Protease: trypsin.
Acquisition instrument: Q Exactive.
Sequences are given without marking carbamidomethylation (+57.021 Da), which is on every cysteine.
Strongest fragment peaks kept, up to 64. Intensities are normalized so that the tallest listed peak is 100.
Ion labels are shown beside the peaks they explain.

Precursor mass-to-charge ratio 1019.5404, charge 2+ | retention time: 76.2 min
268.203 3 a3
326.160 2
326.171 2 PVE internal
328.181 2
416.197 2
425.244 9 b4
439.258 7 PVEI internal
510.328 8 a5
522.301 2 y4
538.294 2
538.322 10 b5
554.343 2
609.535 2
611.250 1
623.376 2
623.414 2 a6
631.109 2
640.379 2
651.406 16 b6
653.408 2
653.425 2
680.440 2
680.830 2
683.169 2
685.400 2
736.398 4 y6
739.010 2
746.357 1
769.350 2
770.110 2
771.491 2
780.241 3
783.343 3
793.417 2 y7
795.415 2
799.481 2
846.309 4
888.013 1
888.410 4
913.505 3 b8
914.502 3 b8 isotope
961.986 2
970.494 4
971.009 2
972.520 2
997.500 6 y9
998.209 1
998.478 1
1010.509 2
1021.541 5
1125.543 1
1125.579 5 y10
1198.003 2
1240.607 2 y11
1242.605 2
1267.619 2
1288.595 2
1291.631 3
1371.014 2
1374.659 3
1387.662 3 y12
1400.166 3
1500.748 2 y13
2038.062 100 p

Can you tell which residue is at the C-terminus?
Arginine (R)

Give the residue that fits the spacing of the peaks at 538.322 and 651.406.
The spacing comes out at 113.084. That corresponds to leucine or isoleucine (L/I), residue mass 113.084.

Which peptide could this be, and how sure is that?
{"VPVEIIFDQGFGDVFVTR": "near certain"}

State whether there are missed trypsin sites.
No.